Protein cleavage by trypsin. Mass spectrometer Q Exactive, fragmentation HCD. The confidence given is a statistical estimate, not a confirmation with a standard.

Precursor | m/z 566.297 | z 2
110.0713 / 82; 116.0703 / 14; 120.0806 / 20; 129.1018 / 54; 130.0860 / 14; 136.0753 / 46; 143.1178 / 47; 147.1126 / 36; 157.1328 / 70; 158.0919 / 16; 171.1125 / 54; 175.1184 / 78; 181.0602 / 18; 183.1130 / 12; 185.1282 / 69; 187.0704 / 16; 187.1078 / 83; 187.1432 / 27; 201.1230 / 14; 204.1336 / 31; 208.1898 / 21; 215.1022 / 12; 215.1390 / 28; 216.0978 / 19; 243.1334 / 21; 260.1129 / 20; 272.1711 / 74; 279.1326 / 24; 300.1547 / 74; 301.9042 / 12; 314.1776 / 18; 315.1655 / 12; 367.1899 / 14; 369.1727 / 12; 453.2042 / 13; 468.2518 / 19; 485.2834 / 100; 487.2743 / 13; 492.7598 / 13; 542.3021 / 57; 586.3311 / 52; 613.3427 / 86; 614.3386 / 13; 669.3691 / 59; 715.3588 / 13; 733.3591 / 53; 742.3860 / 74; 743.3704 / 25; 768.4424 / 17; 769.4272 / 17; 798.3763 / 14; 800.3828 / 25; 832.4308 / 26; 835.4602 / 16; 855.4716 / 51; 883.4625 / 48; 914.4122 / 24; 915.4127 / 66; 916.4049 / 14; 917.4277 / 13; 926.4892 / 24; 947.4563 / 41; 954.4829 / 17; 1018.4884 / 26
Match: IADVM[Oxidation]TPGGVR, firm
Molecular formula: C47H82N14O16S | Calculated mass: 1130.5754 Da | Share of listed intensity explained: 35% | Backbone bonds with an ion: 7 of 10 | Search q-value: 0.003 | Order not fixed by the main ion series: P7-V10
Fragment matches: y1 175.1184 | y5 485.2834 | y6 586.3311 | y7 733.3591 | y7++ 367.1899 | y8 832.4308 | y9 947.4563 | y10 1018.4884 | b2 185.1282 | b3 300.1547 | y1-NH3 158.0919 | y3-NH3 314.1776 | y5-NH3 468.2518 | y7-CH4SO 669.3691 | y7-H2O 715.3588 | y9-CH4SO 883.4625 | a2 157.1328